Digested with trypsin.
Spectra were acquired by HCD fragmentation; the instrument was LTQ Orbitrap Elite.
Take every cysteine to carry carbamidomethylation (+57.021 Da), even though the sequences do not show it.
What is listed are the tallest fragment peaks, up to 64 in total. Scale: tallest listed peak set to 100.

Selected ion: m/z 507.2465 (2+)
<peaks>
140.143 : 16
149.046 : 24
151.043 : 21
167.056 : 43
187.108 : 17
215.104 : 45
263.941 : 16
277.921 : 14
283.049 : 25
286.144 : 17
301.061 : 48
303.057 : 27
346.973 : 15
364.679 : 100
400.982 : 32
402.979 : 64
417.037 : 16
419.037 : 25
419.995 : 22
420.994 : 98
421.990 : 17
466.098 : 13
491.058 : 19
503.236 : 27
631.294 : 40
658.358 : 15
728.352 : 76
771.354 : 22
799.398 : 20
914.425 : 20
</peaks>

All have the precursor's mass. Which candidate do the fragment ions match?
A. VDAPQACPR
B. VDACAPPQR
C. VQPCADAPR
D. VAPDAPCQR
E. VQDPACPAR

The answer is VDAPQACPR, option A. b and y ions matched in the spectrum: 8 for A, 6 for B, 1 for C, 2 for D and 2 for E.

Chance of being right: 99%
Matched peaks:
- a2, 187.108
- b2, 215.104
- b3, 286.144
- y6^2+, 364.679
- y4, 503.236
- y5, 631.294
- y6, 728.352
- y7, 799.398
- y8, 914.425